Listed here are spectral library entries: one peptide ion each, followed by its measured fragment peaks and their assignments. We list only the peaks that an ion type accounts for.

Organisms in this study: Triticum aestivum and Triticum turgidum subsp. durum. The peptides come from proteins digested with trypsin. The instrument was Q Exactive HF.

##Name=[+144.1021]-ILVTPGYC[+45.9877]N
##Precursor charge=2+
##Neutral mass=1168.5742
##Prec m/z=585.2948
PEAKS
[133.060:0.65] (y1)
[136.075:1.00] (imm Y)
[145.109:0.49] (intact tag)
[155.081:0.16] (internal-PG)
[173.127:0.05] (internal-VT-CO)
[201.122:0.05] (internal-VT)
[230.198:0.17] (a1)
[258.193:0.43] (b1)
[265.031:0.32] (y2-NH3)
[282.058:0.30] (y2)
[318.145:0.12] (internal-PGY)
[371.276:0.70] (b2)
[442.347:0.20] (a3)
[470.345:0.99] (b3)
[553.381:0.70] (b4-H2O)
[571.391:0.46] (b4)
[599.193:0.12] (y5)
[725.462:0.38] (b6)
//
Estimated probability: 99%

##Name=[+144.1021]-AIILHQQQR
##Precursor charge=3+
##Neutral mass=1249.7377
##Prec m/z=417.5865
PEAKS
[101.071:0.07] (imm Q)
[110.071:1.00] (imm H)
[112.087:0.05] (imm R-NH3)
[145.109:0.11] (intact tag)
[175.118:0.26] (y1)
[188.151:0.06] (a1)
[216.146:0.18] (b1)
[286.149:0.04] (y2-NH3)
[301.235:0.05] (a2)
[329.230:0.44] (b2)
[348.680:0.12] (y5^2)
[385.183:0.05] (internal-QQQ)
[411.906:0.07] (p-NH3^3)
[414.317:0.09] (a3)
[431.233:0.17] (y3)
[442.314:0.64] (b3)
[542.267:0.14] (y4-NH3)
[555.397:0.31] (b4)
[559.292:0.62] (y4)
//
Estimated probability: 99%

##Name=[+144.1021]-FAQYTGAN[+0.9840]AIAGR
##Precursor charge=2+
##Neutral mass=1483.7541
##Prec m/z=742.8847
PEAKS
[136.075:0.12] (imm Y)
[145.109:0.27] (intact tag)
[158.092:0.05] (y1-NH3)
[175.119:0.14] (y1)
[264.183:0.05] (a1)
[292.178:0.08] (b1)
[363.216:0.06] (b2)
[487.297:0.30] (y5)
[491.272:0.12] (b3)
[602.318:0.07] (y6)
[730.379:0.14] (y8)
[734.365:0.07] (p-NH3^2)
[831.424:0.31] (y9)
[994.488:0.32] (y10)
[1193.587:0.22] (y12)
[1484.760:1.00] (p)
//
Estimated probability: 98%

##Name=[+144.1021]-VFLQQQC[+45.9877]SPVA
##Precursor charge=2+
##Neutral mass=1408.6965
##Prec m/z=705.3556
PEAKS
[101.071:0.33] (imm Q)
[120.080:0.20] (imm F)
[145.110:0.46] (intact tag)
[216.180:0.14] (a1)
[244.176:0.19] (b1)
[268.164:0.24] (y3-H2O)
[286.174:0.49] (y3)
[391.245:0.40] (b2)
[504.326:1.00] (b3)
[632.386:0.97] (b4)
[760.436:0.62] (b5)
//
Estimated probability: 99%

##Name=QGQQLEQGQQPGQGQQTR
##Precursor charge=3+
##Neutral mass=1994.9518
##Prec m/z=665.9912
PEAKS
[101.069:0.08] (a1)
[169.060:0.03] (b2-NH3)
[175.119:0.04] (y1)
[186.087:0.09] (b2)
[240.097:0.09] (internal-EQ-H2O)
[257.123:0.03] (internal-QQ)
[258.106:0.02] (internal-EQ)
[276.165:0.02] (y2)
[283.139:0.03] (internal-QPG)
[296.131:0.01] (b3-H2O)
[297.118:0.27] (b3-NH3)
[314.145:0.15] (b3)
[404.224:0.02] (y3)
[425.176:0.27] (b4-NH3)
[442.199:0.01] (b4)
[468.216:0.01] (internal-PGQGQ)
[532.280:0.01] (y4)
[538.261:0.12] (b5-NH3)
[589.303:0.16] (y5)
[684.326:0.02] (b6)
[700.339:0.02] (y6-NH3)
[717.360:0.05] (y6)
[757.354:0.02] (y7-NH3)
[774.382:0.15] (y7)
[852.383:0.02] (b8-NH3)
[854.410:0.09] (y8-NH3)
[871.434:1.00] (y8)
[981.475:0.06] (y9-H2O)
[982.465:0.04] (y9-NH3)
[999.489:0.07] (y9)
[1184.574:0.04] (y11)
[1294.618:0.02] (y12-H2O)
//
Estimated probability: 99%

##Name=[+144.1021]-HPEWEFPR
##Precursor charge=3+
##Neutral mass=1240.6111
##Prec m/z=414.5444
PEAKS
[102.054:0.08] (imm E)
[110.071:0.09] (imm H)
[120.081:1.00] (imm F)
[145.109:0.21] (intact tag)
[159.091:0.29] (imm W)
[175.118:0.21] (y1)
[254.171:0.07] (a1)
[255.145:0.14] (y2-NH3)
[272.171:0.13] (y2)
[282.166:0.17] (b1)
[419.235:0.16] (y3)
[548.275:0.13] (y4)
[734.353:0.16] (y5)
//
Estimated probability: 99%